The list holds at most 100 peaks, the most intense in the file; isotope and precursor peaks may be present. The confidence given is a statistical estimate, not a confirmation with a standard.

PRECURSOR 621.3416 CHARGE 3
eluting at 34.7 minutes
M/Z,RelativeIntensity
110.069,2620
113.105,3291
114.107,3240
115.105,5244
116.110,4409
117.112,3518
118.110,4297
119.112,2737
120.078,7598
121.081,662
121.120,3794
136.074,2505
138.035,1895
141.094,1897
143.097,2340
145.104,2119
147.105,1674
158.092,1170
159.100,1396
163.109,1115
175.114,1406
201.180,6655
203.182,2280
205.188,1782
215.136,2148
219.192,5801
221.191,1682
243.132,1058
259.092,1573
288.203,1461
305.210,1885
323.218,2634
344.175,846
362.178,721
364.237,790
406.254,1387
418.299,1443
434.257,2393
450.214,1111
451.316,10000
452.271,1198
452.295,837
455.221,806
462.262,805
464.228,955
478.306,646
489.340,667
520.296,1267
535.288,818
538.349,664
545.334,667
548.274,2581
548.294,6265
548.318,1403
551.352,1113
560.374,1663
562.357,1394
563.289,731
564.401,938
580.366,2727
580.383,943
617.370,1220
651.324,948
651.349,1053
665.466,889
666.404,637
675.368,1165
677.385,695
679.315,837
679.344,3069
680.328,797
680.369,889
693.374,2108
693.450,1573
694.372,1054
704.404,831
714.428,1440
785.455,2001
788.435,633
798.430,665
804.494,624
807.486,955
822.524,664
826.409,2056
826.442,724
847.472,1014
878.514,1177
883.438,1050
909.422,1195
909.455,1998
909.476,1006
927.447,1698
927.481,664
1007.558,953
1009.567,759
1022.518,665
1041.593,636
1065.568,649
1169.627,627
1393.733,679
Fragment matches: 451.32 y1 +K[+304.2054] | 580.37 y2 +E | 693.45 y3 +I | 434.26 b1 +[+304.2054]-E | 548.29 b2 +N | 679.34 b3 +M | 826.41 b4 +F | 927.45 b5 +T | 562.36 y2-H2O | 804.49 y4-H2O | 909.46 b5-H2O | 1022.52 b6-H2O | 406.25 a1 | 520.30 a2 | 651.35 a3 | 113.11 tag reporter | 114.11 tag reporter | 115.11 tag reporter | 116.11 tag reporter | 117.11 tag reporter | 118.11 tag reporter | 119.11 tag reporter | 121.12 tag reporter
ID: [+304.2054]-ENMFTLEIEK[+304.2054]
Confidence: 99%
Molecular formula: C69[13C]14H136N18[15N]2O25S; Cleavages seen: 8 of 9; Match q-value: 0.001; Source protein: threonine--tRNA ligase (Ahy_B05g078269, A0A444Z6Q5); Organism: Arachis hypogaea; Measured neutral mass: 1861.003 Da

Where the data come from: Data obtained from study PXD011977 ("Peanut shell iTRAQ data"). Sample from Arachis hypogaea. Experimental condition: run type: fraction series; material: shell; extract: high-pH reversed-phase peptide fraction; itraq channels: mixed treatment conditions. Proteolysis was carried out with trypsin. Measured on TripleTOF 5600.